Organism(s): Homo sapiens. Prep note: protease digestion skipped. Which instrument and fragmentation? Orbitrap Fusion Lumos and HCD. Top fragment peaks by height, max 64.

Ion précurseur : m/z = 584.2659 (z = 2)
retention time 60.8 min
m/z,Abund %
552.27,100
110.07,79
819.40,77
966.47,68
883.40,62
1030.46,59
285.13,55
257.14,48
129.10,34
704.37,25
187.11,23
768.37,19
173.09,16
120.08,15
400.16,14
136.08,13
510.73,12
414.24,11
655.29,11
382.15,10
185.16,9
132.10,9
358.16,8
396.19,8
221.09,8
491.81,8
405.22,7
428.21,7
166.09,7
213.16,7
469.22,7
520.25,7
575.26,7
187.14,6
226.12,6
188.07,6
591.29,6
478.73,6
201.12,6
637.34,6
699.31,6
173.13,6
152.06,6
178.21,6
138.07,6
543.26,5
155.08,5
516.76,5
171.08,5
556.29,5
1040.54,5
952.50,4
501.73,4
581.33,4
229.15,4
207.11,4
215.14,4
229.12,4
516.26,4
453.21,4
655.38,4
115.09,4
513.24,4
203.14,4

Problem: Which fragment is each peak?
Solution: imm H = 110.07, imm F = 120.08, y1 = 166.09, int(DL-CO) = 201.12, int(DL) = 229.12, a2 = 257.14, b2 = 285.13, b3-H2O = 382.15, b3 = 400.16, y3-CH4SO = 405.22, b7^2 = 428.21, y3 = 469.22, b8^2 = 501.73, b4 = 513.24, y4-CH4SO = 520.25, p-CH4SO^2 = 552.27, p-H2O^2 = 575.26, y5-CH4SO = 591.29, y5 = 655.29, b6 = 699.31, y6-CH4SO = 704.37, y6 = 768.37, y7-CH4SO = 819.40, y7 = 883.40, y8-CH4SO = 966.47, y8 = 1030.46

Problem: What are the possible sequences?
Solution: HFDLADRM(ox)F (prob. 0.99)

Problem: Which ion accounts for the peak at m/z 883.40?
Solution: The m/z 883.40 peak is y7, meaning the last 7 residues (DLADRMF), charge 1+.